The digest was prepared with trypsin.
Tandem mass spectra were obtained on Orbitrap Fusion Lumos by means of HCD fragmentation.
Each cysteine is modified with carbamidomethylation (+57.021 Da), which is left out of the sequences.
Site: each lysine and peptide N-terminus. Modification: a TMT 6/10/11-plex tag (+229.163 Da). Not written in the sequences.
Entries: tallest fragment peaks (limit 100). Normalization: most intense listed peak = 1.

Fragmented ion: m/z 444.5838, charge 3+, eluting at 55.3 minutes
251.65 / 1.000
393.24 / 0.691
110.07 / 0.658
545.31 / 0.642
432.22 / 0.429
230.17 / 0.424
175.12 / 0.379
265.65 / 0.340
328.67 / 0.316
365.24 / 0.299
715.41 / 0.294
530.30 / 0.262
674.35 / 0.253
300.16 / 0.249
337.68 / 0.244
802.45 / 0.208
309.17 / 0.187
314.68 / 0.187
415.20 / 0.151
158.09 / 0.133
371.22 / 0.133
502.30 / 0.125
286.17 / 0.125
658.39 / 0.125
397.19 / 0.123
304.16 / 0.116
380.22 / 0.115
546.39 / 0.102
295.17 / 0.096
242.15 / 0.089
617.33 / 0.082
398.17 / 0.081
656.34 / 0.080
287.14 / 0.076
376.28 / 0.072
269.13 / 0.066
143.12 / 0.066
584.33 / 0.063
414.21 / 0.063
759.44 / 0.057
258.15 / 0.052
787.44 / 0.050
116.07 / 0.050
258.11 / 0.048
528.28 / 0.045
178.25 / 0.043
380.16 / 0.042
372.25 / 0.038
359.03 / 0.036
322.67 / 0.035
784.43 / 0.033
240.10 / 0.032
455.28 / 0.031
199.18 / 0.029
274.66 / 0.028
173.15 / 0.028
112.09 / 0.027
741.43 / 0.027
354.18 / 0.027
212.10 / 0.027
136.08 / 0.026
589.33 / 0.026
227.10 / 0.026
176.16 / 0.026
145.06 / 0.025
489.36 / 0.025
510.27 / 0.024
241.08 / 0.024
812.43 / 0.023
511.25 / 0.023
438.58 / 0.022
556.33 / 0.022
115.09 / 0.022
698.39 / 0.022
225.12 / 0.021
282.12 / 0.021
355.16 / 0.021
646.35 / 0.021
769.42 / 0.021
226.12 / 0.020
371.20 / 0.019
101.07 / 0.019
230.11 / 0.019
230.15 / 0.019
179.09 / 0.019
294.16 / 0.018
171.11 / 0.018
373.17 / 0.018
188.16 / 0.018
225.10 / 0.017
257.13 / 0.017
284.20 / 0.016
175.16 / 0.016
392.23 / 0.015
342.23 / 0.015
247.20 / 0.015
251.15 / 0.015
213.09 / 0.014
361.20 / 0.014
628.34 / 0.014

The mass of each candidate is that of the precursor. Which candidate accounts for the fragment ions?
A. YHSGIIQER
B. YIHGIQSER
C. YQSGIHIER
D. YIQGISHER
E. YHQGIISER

A, that is, YHSGIIQER. Count of matched b and y ions: 15 for A, 3 for B, 3 for C, 3 for D and 6 for E.

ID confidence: 99%
Interpreted peaks:
- 101.07: immonium Q
- 110.07: immonium H
- 112.09: immonium R-NH3
- 136.08: immonium Y
- 143.12: int(GI-CO)
- 145.06: int(SG)
- 158.09: y1-NH3
- 171.11: int(GI)
- 175.12: y1
- 225.10: int(HS)
- 230.11: int(QE-CO)
- 230.17: cleaved tag
- 240.10: int(QE-H2O)
- 242.15: int(IQ)
- 258.11: int(QE)
- 258.15: int(SGI)
- 265.65: b2 2+
- 282.12: int(HSG)
- 284.20: int(GII)
- 287.14: y2-NH3
- 300.16: b3-H2O 2+
- 304.16: y2
- 309.17: b3 2+
- 328.67: b4-H2O 2+
- 337.68: b4 2+
- 365.24: a1
- 371.20: int(IQE)
- 393.24: b1
- 414.21: y3-H2O
- 415.20: y3-NH3
- 432.22: y3
- 438.58: precursor-H2O 3+
- 502.30: a2
- 528.28: y4-NH3
- 530.30: b2
- 545.31: y4
- 589.33: a3
- 617.33: b3
- 646.35: a4
- 656.34: b4-H2O
- 658.39: y5
- 674.35: b4
- 698.39: y6-NH3
- 715.41: y6
- 759.44: a5
- 769.42: b5-H2O
- 784.43: y7-H2O
- 787.44: b5
- 802.45: y7